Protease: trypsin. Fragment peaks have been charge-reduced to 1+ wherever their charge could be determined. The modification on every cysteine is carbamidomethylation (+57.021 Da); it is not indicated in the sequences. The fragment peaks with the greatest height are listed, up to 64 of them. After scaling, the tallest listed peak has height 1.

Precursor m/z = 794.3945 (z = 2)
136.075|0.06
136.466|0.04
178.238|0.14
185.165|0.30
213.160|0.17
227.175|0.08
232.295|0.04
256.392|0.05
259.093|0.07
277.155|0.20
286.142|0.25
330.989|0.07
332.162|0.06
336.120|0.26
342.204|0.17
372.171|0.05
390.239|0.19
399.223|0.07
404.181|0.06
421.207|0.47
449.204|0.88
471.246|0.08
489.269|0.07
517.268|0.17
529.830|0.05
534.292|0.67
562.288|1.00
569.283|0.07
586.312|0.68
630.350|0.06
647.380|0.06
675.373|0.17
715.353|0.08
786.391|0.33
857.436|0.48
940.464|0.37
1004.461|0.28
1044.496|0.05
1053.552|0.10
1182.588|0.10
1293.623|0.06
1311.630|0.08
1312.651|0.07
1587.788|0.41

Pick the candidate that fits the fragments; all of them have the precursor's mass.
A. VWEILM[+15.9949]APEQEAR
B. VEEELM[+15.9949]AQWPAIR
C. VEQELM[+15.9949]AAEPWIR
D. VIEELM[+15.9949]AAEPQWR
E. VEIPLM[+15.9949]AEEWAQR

Chosen: D (VIEELM[+15.9949]AAEPQWR). Matched fragment ions of the b and y series: 0 for A, 0 for B, 0 for C, 8 for D and 1 for E.

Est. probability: 0.99
Assigned peaks: 185.165 [a2], 213.160 [b2], 332.162 [int(LM[+15.9949]A)], 342.204 [b3], 471.246 [b4], 569.283 [y4-NH3], 586.312 [y4], 715.353 [y5], 786.391 [y6], 857.436 [y7], 940.464 [y8-CH4SO], 1004.461 [y8], 1053.552 [y9-CH4SO], 1182.588 [y10-CH4SO], 1311.630 [y11-CH4SO], 1587.788 [precursor]